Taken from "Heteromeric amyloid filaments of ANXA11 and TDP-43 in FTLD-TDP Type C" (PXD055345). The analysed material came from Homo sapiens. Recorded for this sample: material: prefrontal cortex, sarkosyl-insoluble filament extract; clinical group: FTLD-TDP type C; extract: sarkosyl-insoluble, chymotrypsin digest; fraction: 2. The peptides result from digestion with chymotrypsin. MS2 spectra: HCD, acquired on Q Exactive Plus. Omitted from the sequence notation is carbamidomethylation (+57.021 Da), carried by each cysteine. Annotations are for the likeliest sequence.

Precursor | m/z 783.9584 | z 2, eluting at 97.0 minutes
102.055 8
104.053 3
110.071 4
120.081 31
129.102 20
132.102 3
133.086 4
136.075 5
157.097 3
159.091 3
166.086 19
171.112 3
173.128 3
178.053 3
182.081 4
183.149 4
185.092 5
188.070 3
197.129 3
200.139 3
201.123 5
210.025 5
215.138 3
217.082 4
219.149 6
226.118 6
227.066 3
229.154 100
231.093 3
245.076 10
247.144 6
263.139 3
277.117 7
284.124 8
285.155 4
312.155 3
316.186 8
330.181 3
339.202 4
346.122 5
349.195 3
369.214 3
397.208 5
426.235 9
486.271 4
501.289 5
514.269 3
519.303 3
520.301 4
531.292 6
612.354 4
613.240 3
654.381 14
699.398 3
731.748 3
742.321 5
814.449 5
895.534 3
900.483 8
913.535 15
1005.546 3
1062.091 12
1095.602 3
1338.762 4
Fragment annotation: 132.10 y1 +L, 229.15 y2 +P, 316.19 y3 +S, 654.38 y7, 200.14 b2 +AK, 913.54 b9, 1338.76 b14, 312.16 b3-NH3, 226.12 int(PGA), 339.20 int(PGAL), 369.21 int(ALSP), 426.24 int(PGALS), 102.06 E immonium
Call: AKETSLLAVPGALSPL, 90%
Formula: C71H123N17O22
Share of listed intensity explained: 39%
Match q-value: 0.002
From protein: Polypyrimidine tract-binding protein 2 (PTBP2, Q9UKA9)
Order not shown by the fragments: A1-K2, E3-V9, P10-L13